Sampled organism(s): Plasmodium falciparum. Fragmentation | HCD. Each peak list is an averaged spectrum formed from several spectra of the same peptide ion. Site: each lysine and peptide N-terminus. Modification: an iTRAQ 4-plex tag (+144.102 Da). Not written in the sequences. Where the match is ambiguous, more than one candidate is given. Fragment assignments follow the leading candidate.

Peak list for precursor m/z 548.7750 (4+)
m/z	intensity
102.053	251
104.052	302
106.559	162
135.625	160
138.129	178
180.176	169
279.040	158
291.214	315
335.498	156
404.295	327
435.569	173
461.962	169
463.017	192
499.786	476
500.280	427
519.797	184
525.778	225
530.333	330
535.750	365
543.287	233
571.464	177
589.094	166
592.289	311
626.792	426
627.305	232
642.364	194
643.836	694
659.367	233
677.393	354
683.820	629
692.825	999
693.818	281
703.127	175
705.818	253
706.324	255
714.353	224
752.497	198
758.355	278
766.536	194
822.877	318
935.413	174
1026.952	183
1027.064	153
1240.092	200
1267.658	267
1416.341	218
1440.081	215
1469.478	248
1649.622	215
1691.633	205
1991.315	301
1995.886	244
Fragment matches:
291.21  y1
404.30  y2
677.39  y5
535.75  b6²⁺
592.29  b7²⁺
692.83  b9²⁺
758.36  b10²⁺
822.88  b11²⁺
530.33  y4-H2O
693.82  y11-H2O²⁺
626.79  b8-H2O²⁺
643.84  b9-H3PO4²⁺
683.82  b9-H2O²⁺
102.05  imm(E)
104.05  imm(M)
Ranked matches: {"HKSFS[+79.9663]DISNMEGSLK": "50%", "HKS[+79.9663]FSDISNMEGSLK": "45%"}